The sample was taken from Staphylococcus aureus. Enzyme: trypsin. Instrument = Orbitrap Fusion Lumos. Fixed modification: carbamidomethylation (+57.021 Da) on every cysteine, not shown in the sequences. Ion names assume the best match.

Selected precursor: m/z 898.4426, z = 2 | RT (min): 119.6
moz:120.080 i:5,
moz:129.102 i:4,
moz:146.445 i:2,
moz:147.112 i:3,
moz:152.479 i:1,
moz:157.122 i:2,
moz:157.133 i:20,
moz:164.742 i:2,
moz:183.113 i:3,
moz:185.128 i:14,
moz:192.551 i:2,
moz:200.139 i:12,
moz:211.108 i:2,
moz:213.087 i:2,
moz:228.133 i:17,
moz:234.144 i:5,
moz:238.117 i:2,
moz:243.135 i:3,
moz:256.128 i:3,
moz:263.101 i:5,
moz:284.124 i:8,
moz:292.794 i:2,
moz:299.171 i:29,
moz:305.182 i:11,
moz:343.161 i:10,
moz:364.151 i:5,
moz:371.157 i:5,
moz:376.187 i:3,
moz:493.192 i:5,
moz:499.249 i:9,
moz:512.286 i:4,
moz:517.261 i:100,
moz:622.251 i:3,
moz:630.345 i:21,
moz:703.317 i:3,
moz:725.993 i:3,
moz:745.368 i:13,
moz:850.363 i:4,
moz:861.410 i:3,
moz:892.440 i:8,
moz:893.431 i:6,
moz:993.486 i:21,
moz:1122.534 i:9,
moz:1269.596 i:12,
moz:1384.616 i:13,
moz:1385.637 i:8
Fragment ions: immonium F 120.08, y1-H2O 129.10, y1 147.11, a2 157.13, b2 185.13, internal IN-CO 200.14, internal PD 213.09, internal IN 228.13, y2 234.14, internal DF 263.10, internal PDA 284.12, b3 299.17, y3 305.18, internal NLD 343.16, internal TFD 364.15, internal PDAS 371.16, internal LDF 376.19, internal DFET 493.19, y5-H2O 499.25, y5 517.26, y6 630.35, y7 745.37, y8 892.44, y9 993.49, y10 1122.53, y11 1269.60, y12 1384.62
Call: AINLDFETFDIPDASK
Confidence in the match: confident, 99%
Other candidates: none
PTMs: none; Formula: C81H122N18O28; Theoretical neutral mass: 1794.8676 Da; Share of listed intensity explained: 86%